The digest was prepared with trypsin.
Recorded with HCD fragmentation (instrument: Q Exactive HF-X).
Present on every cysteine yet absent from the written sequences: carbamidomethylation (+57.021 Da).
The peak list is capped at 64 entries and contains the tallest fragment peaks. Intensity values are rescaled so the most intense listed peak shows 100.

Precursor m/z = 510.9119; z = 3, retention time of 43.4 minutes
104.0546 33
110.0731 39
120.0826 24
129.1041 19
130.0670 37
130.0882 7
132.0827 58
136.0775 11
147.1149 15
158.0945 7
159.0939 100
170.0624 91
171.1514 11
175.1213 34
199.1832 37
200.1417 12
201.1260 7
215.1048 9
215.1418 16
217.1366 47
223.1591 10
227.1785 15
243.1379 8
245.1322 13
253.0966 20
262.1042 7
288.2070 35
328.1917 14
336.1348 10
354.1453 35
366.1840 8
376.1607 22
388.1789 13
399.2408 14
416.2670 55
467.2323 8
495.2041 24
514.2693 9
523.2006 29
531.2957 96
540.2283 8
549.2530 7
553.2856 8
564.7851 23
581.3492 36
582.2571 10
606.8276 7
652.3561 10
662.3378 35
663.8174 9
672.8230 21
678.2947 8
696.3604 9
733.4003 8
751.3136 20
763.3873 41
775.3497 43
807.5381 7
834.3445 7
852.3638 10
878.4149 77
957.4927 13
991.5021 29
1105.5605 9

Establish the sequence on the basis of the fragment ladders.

The precursor at m/z 510.9119 with charge 3+ has a neutral mass of 1529.714 Da.

In the y series, reading runs from the C-terminus and begins at water plus a proton (19.018):
y1 175.1213: +156.1035 = R
y2 288.2070: +113.0857 = L/I
y3 416.2670: +128.0600 = Q
y4 531.2957: +115.0287 = D
y5 662.3378: +131.0421 = M
y6 763.3873: +101.0495 = T
y7 878.4149: +115.0276 = D
y8 991.5021: +113.0872 = L/I
Spacing between the final y ion and MH+: 539.22 = a gap, left open

The steps fix <gap 539.22>LDTMDQLR, where a mass stands for residues that they leave open. Mass does not tell L from I, so L stands for either.

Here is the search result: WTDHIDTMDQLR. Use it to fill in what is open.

539.22 Da is WTDH, whose residues add up to 539.213.
Peptide mass: 1529.693 Da (calculated).

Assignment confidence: 99%
Annotation: 104.0546 [imm(M)]; 110.0731 [imm(H)]; 158.0945 [y1-NH3]; 159.0939 [imm(W)]; 175.1213 [y1]; 253.0966 [internal-DH]; 288.2070 [y2]; 336.1348 [internal-TDH-H2O]; 354.1453 [internal-TDH]; 366.1840 [internal-DHI]; 399.2408 [y3-NH3]; 416.2670 [y3]; 467.2323 [internal-TDHI]; 514.2693 [y4-NH3]; 531.2957 [y4]; 540.2283 [b4]; 564.7851 [y9(2+)]; 662.3378 [y5]; 663.8174 [y11-H2O(2+)]; 672.8230 [y11(2+)]; 763.3873 [y6]; 878.4149 [y7]; 991.5021 [y8]